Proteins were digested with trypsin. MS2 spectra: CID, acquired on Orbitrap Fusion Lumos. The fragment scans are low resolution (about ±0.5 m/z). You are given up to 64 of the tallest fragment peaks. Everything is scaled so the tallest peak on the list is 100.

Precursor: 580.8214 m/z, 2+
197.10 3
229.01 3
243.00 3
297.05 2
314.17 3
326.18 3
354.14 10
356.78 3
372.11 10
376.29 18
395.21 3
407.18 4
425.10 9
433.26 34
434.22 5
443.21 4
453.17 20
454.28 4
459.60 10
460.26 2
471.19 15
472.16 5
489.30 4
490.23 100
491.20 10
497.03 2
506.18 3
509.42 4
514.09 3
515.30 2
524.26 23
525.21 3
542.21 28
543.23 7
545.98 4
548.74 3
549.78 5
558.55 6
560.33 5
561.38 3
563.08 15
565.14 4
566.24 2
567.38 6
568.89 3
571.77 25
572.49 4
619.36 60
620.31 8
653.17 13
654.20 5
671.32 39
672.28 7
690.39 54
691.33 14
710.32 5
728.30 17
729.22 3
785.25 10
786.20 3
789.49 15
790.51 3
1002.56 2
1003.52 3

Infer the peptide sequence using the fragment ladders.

A precursor at m/z 580.8214 with charge 2+ means a neutral mass of 1159.628 Da.

Starting from water plus a proton (19.018), the y series reads from the C-terminus:
y1 376.29: +357.27 = K(+229.16)
y2 433.26: +56.97 = G
y3 490.23: +56.97 = G
y4 619.36: +129.13 = E
y5 690.39: +71.03 = A
y6 789.49: +99.10 = V
From: last y ion; to: whole peptide (MH+); difference: 371.15 = unidentified residues

b ladder from the N-terminus, baseline proton = 1.007:
b2 243.00: +241.99 = a gap, perhaps E + L/I, or N + Q
b3 372.11: +129.11 = E
b4 471.19: +99.08 = V
b5 542.21: +71.02 = A
b6 671.32: +129.11 = E
b7 728.30: +56.98 = G
b8 785.25: +56.95 = G
Step from the final b ion to the whole peptide (MH+ - H2O): 357.37 = K(+229.16)

Together the steps give <gap 241.99>EVAEGGK(+229.16), with each open stretch written as its mass.

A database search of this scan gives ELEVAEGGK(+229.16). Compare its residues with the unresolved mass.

241.99 Da is EL, whose residues add up to 242.127.
Whole peptide: calculated 1159.629 Da, measured 1159.628.

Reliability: 99%
Marked peaks: 376.29 y1, 433.26 y2, 490.23 y3, 619.36 y4, 690.39 y5, 789.49 y6, 395.21 y6(2+), 459.60 y7(2+), 243.00 b2, 372.11 b3, 471.19 b4, 542.21 b5, 671.32 b6, 728.30 b7, 785.25 b8, 354.14 b3-H2O, 453.17 b4-H2O, 524.26 b5-H2O, 653.17 b6-H2O, 710.32 b7-H2O, 443.21 a4, 571.77 precursor-H2O(2+), 434.22 y2+i, 454.28 b4-H2O+i, 472.16 b4+i, 491.20 y3+i, 525.21 b5-H2O+i, 543.23 b5+i, 620.31 y4+i, 654.20 b6-H2O+i, 691.33 y5+i, 729.22 b7+i, 786.20 b8+i, 790.51 y6+i